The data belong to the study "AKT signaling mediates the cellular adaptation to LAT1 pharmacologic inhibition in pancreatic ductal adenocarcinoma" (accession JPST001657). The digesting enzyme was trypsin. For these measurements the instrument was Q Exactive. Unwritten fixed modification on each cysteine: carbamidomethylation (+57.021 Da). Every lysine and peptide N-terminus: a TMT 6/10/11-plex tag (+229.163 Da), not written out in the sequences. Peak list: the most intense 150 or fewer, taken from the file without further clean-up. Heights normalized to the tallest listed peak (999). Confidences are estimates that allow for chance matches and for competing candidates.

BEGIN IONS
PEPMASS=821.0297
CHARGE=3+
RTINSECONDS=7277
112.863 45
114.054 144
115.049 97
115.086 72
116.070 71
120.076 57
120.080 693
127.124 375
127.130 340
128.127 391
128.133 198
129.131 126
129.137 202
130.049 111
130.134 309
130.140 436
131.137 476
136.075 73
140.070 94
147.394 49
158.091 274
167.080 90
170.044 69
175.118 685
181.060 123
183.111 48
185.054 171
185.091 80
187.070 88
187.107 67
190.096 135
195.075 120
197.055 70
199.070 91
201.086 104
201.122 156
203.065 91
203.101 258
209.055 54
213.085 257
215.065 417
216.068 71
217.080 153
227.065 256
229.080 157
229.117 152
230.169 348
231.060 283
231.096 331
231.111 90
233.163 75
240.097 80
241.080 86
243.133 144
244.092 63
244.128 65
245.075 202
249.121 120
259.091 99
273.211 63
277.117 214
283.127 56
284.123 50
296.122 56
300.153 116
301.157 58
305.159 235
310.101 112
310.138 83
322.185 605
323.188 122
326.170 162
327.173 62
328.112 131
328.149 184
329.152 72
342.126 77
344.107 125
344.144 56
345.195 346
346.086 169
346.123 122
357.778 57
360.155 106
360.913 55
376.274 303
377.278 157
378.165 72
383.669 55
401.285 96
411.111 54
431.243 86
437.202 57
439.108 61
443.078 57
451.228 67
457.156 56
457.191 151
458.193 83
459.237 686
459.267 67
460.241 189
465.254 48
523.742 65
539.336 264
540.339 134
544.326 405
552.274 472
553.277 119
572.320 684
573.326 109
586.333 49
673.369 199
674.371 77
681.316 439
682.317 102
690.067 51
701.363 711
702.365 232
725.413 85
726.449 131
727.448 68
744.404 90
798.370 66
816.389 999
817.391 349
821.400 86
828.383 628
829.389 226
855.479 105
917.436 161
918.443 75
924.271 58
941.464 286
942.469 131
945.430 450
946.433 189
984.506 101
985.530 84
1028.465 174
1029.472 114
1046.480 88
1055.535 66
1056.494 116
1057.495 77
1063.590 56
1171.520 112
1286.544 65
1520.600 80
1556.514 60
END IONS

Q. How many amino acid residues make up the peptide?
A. 18 residues in total.

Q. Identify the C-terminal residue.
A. Residue: arginine (R).

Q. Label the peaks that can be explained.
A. 175.118 = y1 +R | 322.185 = y2 +F | 451.228 = y3 +E | 552.274 = y4 +T | 681.316 = y5 +E | 828.383 = y6 +F | 941.464 = y7 +L | 1056.494 = y8 +D | 1171.520 = y9 +D | 1286.544 = y10 +D | 345.195 = b1 +D | 459.237 = b2 +N | 572.320 = b3 +L | 701.363 = b4 +E | 816.389 = b5 +D | 945.430 = b6 +E | 1046.480 = b7 +T | 1520.600 = b11 | 158.091 = y1-17 | 305.159 = y2-17 | 1028.465 = b7-18 | 431.243 = a2 | 544.326 = a3 | 673.369 = a4 | 917.436 = a6 | 201.122 = DL-28 internal | 203.065 = DD-28 internal | 203.101 = ET-28 internal | 213.085 = ET-18 internal | 217.080 = ED-28 internal | 227.065 = ED-18 internal | 229.117 = DL internal | 231.060 = DD internal | 231.096 = ET internal | 243.133 = LE internal | 245.075 = ED internal | 249.121 = FE-28 internal | 277.117 = FE internal | 328.112 = DET-18 internal | 344.144 = DDL internal | 346.086 = DDD internal | 346.123 = DET internal | 360.155 = FET-18 internal | 378.165 = FET internal | 120.080 = imm F | 230.169 = cleaved tag | 127.124 = reporter ion | 127.130 = reporter ion | 128.127 = reporter ion | 128.133 = reporter ion | 129.131 = reporter ion | 129.137 = reporter ion | 130.134 = reporter ion | 130.140 = reporter ion | 131.137 = reporter ion | 323.188 = y2 iso1 | 460.241 = b2 iso1 | 553.277 = y4 iso1 | 573.326 = b3 iso1 | 674.371 = a4 iso1 | 682.317 = y5 iso1 | 702.365 = b4 iso1 | 817.391 = b5 iso1 | 829.389 = y6 iso1 | 918.443 = a6 iso1 | 942.469 = y7 iso1 | 946.433 = b6 iso1 | 1029.472 = b7-18 iso1 | 1057.495 = y8 iso1

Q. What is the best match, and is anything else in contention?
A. DNLEDETEDDDLFETEFR
Confidence: 99%